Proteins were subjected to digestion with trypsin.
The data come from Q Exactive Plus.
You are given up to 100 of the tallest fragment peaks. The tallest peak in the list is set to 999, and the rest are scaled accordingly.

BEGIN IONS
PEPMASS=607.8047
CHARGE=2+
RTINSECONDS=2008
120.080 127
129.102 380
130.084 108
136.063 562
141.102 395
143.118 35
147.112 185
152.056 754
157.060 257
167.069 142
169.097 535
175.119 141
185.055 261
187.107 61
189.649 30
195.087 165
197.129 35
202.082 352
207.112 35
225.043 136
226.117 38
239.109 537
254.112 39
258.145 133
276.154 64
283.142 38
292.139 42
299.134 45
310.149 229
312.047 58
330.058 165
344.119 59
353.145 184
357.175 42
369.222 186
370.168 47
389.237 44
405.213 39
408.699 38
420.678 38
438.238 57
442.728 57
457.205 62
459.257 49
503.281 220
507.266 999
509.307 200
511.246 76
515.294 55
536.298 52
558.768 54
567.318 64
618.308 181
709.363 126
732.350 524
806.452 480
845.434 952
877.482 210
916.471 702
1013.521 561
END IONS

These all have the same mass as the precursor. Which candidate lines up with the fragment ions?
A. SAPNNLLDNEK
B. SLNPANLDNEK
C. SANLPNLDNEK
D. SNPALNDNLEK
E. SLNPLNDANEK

Choice D, SNPALNDNLEK. Matches among the b and y ions: 5 for A, 4 for B, 4 for C, 13 for D and 2 for E.

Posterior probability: 99%
Annotation: 147.112 [y1 +K] | 276.154 [y2 +E] | 389.237 [y3 +L] | 503.281 [y4 +N] | 618.308 [y5 +D] | 732.350 [y6 +N] | 845.434 [y7 +L] | 916.471 [y8 +A] | 1013.521 [y9 +P] | 507.266 [y9^2+] | 202.082 [b2 +SN] | 299.134 [b3 +P] | 370.168 [b4 +A] | 129.102 [y1-H2O] | 130.084 [y1-NH3] | 258.145 [y2-H2O] | 185.055 [b2-NH3] | 353.145 [b4-NH3] | 141.102 [internal-PA-CO] | 169.097 [internal-PA] | 344.119 [internal-NDN] | 357.175 [internal-NLE] | 457.205 [internal-LNDN] | 511.246 [internal-PALND]